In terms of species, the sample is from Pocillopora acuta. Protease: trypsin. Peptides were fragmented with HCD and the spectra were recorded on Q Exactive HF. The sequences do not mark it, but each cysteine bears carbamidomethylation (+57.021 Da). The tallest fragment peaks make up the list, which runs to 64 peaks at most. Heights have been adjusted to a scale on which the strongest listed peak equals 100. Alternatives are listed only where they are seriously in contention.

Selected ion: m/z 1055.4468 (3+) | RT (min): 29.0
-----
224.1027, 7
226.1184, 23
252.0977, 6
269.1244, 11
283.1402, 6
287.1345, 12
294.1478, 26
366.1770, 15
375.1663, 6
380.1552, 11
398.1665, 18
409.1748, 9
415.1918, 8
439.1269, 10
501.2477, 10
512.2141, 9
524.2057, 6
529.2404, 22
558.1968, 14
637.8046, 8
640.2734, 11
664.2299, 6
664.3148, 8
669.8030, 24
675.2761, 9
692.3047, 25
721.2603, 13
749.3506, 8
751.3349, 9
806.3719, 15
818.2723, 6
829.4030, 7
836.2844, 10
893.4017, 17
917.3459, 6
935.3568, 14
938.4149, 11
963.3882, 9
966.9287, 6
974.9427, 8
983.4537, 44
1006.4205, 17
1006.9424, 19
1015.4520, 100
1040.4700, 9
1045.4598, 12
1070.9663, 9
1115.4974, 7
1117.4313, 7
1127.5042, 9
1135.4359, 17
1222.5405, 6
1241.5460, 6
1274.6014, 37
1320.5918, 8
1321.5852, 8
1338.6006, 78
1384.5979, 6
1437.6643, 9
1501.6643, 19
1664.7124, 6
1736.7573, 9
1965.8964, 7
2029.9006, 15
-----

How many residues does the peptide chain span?
28 residues.

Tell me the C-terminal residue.
Lysine [K].

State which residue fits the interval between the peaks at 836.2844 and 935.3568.
A gap of 99.0724 fits valine (V), residue mass 99.0684.

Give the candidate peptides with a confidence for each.
1. DGPQCYDVAEPGPNYYPNSFSGPKDDM[Oxidation]K (99%)

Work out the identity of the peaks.
226.1184 (int. PQ); 252.0977 (b3-H2O); 269.1244 (int. GPN); 283.1402 (int. GPQ); 294.1478 (y2); 366.1770 (y6-H2O 2+); 375.1663 (int. PNY); 380.1552 (b4-H2O); 398.1665 (b4); 409.1748 (y3); 439.1269 (int. CYD); 524.2057 (y4); 529.2404 (int. PGPNY); 558.1968 (b5); 637.8046 (y12-CH4SO 2+); 669.8030 (y12 2+); 692.3047 (int. PGPNYY); 721.2603 (b6); 749.3506 (y6); 751.3349 (y13 2+); 806.3719 (y7); 818.2723 (b7-H2O); 829.4030 (y8-CH4SO); 836.2844 (b7); 893.4017 (y8); 917.3459 (b8-H2O); 935.3568 (b8); 938.4149 (y16 2+); 966.9287 (y17 2+); 983.4537 (y18-CH4SO 2+); 1006.9424 (y18-NH3 2+); 1015.4520 (y18 2+); 1040.4700 (y9); 1070.9663 (y19-H2O 2+); 1115.4974 (y20 2+); 1117.4313 (b10-H2O); 1127.5042 (y10); 1135.4359 (b10); 1222.5405 (y22 2+); 1241.5460 (y11); 1274.6014 (y12-CH4SO); 1320.5918 (y12-H2O); 1321.5852 (y12-H2O isotope); 1338.6006 (y12); 1437.6643 (y13-CH4SO); 1501.6643 (y13); 1664.7124 (y14); 1965.8964 (y18-CH4SO); 2029.9006 (y18)